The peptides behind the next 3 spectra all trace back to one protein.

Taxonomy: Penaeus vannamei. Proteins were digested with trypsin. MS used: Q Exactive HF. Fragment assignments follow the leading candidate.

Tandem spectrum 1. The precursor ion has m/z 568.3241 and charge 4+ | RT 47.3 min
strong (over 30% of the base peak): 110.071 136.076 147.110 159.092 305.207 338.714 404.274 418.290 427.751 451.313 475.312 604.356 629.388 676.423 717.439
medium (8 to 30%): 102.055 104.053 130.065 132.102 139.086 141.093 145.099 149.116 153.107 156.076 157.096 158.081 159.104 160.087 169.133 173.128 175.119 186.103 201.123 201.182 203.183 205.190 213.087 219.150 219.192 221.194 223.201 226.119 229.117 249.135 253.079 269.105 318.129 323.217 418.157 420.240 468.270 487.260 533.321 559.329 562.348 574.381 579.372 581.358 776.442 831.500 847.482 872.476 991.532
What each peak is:
451.313	y1
579.372	y2
676.423	y3
338.714	y3++
420.240	y4++
404.274	b1
475.312	b2
574.381	b3
776.442	b5
847.482	b6
991.532	b8
562.348	y2-NH3
468.270	y5-NH3++
136.076	imm(Y)
Rank 1: (itraq8)-VAVSDASGVLDLYPQK(itraq8)
Conf.: very high

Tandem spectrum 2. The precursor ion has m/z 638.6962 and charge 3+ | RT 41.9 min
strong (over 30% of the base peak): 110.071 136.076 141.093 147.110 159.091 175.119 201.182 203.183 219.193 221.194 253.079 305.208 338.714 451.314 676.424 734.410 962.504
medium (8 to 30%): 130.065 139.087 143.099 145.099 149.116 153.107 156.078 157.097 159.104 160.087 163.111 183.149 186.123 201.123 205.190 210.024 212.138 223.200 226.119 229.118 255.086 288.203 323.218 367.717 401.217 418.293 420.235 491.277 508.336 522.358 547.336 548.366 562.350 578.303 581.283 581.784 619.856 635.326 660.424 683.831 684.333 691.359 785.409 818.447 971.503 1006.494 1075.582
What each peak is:
451.314	y1
676.424	y3
338.714	y3++
420.235	b1
491.277	b2
578.303	b3
635.326	b4
962.504	b7
1075.582	b8
562.350	y2-NH3
136.076	imm(Y)
305.208	tag ion
Rank 1: (itraq8)-DASGVLDLYPQK(itraq8)
Conf.: very high

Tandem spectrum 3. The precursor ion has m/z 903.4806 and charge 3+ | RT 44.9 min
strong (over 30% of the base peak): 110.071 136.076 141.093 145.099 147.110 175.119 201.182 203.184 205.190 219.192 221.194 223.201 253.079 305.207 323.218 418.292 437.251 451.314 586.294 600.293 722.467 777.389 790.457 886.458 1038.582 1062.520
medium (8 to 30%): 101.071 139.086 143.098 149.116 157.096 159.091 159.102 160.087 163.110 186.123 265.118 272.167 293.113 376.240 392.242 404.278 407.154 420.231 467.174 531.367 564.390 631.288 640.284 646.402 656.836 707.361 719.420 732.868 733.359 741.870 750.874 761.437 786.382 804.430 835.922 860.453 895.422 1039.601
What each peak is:
451.314	y1
564.390	y2
722.467	y4
1038.582	y7
418.292	b1
531.367	b2
646.402	b3
761.437	b4
1062.520	b7
600.293	b8++
656.836	b9++
707.361	b10++
750.874	b11++
786.382	b12++
835.922	b13++
741.870	b11-H2O++
777.389	b12-H2O++
110.071	imm(H)
Rank 1: (itraq8)-LLDN(deam)EGDHITSAVGC(cam)VGTIK(itraq8)
Conf.: very high

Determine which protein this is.
Beta-glucuronidase (C7M84_021841, A0A423S8R7).

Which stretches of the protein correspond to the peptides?
LLDNEGDHITSAVGCVGTIK (189-208), VAVSDASGVLDLYPQK (232-247), DASGVLDLYPQK (236-247).

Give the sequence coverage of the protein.
36 out of 385 residues (9%).